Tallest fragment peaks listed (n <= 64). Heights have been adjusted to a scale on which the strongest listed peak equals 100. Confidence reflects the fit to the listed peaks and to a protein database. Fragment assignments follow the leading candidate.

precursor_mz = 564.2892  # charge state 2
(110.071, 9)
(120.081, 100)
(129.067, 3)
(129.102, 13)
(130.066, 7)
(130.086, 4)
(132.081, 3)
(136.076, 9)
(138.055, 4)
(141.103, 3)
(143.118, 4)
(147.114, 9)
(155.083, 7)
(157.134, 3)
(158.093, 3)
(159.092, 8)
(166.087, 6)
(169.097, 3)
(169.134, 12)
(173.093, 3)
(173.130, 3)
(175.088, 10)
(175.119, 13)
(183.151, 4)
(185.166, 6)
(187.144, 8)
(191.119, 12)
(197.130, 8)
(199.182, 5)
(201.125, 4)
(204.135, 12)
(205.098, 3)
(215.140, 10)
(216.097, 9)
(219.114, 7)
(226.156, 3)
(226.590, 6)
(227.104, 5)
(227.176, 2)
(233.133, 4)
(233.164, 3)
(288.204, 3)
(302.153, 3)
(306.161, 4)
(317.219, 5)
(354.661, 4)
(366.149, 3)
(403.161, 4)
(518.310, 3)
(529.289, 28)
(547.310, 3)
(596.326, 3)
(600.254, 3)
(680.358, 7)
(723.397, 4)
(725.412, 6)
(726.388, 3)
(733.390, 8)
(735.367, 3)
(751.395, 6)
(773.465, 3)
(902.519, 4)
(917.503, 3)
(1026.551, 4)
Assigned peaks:
- 175.119: y1
- 529.289: y4
- 725.412: y6
- 403.161: b4
- 158.093: y1-NH3
- 302.153: int. FGP
- 120.081: immonium F
- 159.092: immonium W
Candidate sequences:
1. [Gln->pyro-Glu]-QSFGPVPAWR: strong
Modifications: cyclisation to pyroglutamate on the N-terminus; Molecular formula: C54H74N14O13; Precursor mass error: +7.0 ppm; Share of listed intensity explained: 36%; Backbone bonds with an ion: 3 of 9; Precursor neutral mass: 1126.564 Da

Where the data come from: The sample analysed here came from Arabidopsis thaliana. Peptides were generated by digestion with trypsin. Which instrument and fragmentation? Orbitrap Exploris 240 and HCD.